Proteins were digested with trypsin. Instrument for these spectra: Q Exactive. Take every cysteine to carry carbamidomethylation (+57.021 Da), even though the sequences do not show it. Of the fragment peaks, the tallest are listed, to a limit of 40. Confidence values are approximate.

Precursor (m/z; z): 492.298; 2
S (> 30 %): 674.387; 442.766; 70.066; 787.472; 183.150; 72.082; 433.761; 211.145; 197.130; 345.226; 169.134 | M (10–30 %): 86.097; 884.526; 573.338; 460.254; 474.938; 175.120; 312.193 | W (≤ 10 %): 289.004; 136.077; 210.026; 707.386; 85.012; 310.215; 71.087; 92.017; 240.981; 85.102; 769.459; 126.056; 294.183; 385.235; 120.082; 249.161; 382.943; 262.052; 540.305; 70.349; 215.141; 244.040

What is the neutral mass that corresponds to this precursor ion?
Evaluating 2 × (m/z − 1.00728) gives 982.581 Da.

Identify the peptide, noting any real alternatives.
VPLTLDGLR (confidence 99%)

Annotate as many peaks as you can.
70.066 [immonium P]; 72.082 [immonium V]; 86.097 [immonium L/I]; 169.134 [a2]; 175.120 [y1]; 183.150 [internal PL-28]; 197.130 [b2]; 211.145 [internal PL]; 215.141 [internal LT]; 294.183 [internal PLT-18]; 310.215 [b3]; 312.193 [internal PLT]; 345.226 [y3]; 385.235 [y7-18^2+]; 433.761 [y8-18^2+]; 442.766 [y8^2+]; 460.254 [y4]; 540.305 [internal PLTLD]; 573.338 [y5]; 674.387 [y6]; 769.459 [y7-18]; 787.472 [y7]; 884.526 [y8]

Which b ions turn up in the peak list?
b2 and b3.

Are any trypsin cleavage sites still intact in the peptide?
No, none.

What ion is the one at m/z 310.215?
m/z 310.215 corresponds to b3, i.e. the first 3 residues (VPL), charge 1+.